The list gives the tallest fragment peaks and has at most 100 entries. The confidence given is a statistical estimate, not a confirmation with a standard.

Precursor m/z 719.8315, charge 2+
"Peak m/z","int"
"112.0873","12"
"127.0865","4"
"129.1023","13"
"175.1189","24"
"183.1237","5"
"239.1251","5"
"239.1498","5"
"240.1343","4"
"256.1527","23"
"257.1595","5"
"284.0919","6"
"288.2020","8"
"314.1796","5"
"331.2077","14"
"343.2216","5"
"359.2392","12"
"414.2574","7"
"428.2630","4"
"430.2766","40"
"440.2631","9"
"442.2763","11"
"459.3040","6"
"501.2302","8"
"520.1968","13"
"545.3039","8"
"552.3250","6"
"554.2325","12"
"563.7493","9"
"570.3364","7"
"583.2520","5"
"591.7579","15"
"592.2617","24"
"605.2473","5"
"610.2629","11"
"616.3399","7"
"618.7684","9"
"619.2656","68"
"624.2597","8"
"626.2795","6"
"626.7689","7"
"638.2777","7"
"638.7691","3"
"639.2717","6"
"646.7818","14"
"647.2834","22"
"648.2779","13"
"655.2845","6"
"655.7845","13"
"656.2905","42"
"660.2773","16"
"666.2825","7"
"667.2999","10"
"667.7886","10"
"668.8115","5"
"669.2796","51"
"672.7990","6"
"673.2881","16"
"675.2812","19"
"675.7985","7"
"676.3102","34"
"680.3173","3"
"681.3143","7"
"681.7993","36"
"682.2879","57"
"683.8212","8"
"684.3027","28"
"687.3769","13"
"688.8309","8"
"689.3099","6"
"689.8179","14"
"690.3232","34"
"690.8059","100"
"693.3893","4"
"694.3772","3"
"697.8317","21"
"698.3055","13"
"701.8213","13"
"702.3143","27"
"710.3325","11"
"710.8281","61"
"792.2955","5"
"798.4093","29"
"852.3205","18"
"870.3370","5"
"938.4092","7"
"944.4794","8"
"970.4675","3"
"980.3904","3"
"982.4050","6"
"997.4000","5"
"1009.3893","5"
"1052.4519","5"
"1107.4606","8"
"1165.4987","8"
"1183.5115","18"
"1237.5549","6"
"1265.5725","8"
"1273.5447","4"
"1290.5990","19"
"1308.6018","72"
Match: KQGKQEAADAALR and an iron(III) ion in place of three protons (+52.911 Da), position not fixed by the fragments
Estimated confidence: 90%
Species: Homo sapiens | Neutral mass: 1437.648 Da
Assigned peaks:
- 112.0873: immonium R-NH3
- 175.1189: y1
- 239.1498: b2-H2O
- 240.1343: b2-NH3
- 257.1595: b2
- 288.2020: y2
- 314.1796: b3
- 359.2392: y3
- 430.2766: y4
- 442.2763: b4
- 545.3039: y5
- 552.3250: b5-H2O
- 570.3364: b5
- 591.7579: y11++
- 616.3399: y6
- 624.2597: b12-NH3++
- 646.7818: y12-H2O++
- 647.2834: y12-H2O++ iso1
- 655.7845: y12++
- 687.3769: y7
- 710.8281: prec-H2O++
- 1009.3893: b9

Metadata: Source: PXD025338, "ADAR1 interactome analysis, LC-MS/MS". The origin of the sample is Homo sapiens. Sample conditions: strain: HEK-293T; material: cells. Proteins were proteolysed with trypsin. Acquired on Q Exactive with HCD.